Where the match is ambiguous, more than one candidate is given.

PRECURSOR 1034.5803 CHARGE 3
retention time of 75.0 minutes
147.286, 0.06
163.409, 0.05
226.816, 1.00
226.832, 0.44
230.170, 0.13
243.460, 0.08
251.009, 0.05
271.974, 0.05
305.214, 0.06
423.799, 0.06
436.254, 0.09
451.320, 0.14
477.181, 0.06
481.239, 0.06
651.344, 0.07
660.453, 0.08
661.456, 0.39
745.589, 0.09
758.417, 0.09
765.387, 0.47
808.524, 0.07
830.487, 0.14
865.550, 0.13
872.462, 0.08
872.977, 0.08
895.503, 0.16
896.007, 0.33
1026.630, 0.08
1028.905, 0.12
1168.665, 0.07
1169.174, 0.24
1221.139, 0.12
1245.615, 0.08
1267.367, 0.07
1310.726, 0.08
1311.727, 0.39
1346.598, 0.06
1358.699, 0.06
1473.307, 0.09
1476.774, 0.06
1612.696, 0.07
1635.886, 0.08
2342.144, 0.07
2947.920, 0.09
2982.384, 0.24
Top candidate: [TMTpro]-MTNNPPSAQIK[TMTpro]PGEYGFPLK[TMTpro]
Chance of being right: 99%
Modifications: a TMTpro tag on the N-terminus, a TMTpro tag on K11 and a TMTpro tag on K20 | Calculated monoisotopic mass: 3100.7201 Da | Cleavages seen: 10 of 19 | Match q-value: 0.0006 | Measured neutral mass: 3100.719 Da | Residues the ladder does not order: T2-N3, P5-Q9, P12-Y15, P18-L19
Ion assignments:
305.214,tag ion
436.254,b1
451.320,y1
481.239,PPSAQ internal
651.344,b3
661.456,y3
765.387,b4
808.524,y4
865.550,y5
896.007,b11^2+
1028.905,precursor-17^3+
1169.174,y16^2+
1221.139,b17^2+
1245.615,b9
1311.727,y9
1358.699,b10

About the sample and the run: enzyme=trypsin. The instrument in this experiment was Orbitrap Fusion Lumos.